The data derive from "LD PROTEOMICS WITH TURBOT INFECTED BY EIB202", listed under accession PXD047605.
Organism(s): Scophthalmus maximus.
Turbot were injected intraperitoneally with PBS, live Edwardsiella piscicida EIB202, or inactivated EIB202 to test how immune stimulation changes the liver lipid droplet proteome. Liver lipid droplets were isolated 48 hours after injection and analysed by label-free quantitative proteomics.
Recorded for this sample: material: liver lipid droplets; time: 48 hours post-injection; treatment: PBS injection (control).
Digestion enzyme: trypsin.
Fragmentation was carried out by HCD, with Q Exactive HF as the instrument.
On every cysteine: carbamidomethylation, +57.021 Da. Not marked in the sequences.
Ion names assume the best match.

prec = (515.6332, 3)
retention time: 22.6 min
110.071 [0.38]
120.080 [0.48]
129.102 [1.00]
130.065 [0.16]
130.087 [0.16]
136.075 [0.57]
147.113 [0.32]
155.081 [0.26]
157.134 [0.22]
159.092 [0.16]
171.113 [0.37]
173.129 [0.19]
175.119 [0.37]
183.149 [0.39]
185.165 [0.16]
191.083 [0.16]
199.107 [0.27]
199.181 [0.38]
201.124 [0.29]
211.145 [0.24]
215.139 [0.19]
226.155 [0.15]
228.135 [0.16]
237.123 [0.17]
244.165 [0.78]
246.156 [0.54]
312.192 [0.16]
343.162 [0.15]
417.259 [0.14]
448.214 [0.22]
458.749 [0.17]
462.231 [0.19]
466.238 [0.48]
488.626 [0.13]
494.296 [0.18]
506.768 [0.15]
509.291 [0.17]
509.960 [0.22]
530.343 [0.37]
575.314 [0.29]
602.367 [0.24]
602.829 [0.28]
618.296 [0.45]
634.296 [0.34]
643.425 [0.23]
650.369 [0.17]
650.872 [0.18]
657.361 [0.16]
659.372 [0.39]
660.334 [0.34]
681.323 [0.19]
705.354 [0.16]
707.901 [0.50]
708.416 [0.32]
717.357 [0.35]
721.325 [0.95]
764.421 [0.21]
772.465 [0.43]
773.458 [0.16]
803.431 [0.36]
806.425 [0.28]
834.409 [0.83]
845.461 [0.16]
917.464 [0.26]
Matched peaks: 175.119 y1, 211.145 b2-NH3, 417.259 y3, 509.960 parent-NH3+++, 530.343 y4, 643.425 y5, 650.369 y11-H2O++, 650.872 y11-H2O++ M+1, 659.372 y11++, 660.334 b6, 772.465 y6
Best match: KVVEM(+15.99)GLEILNKR
Posterior probability: 0.90
Modified residues: oxidation on M5
Calculated mass: 1543.8756 Da
Precursor error: +1.4 ppm
Cleavages seen: 7 of 12
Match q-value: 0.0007
Residues whose order the peaks leave open: K1-V2, V3-G6, N11-K12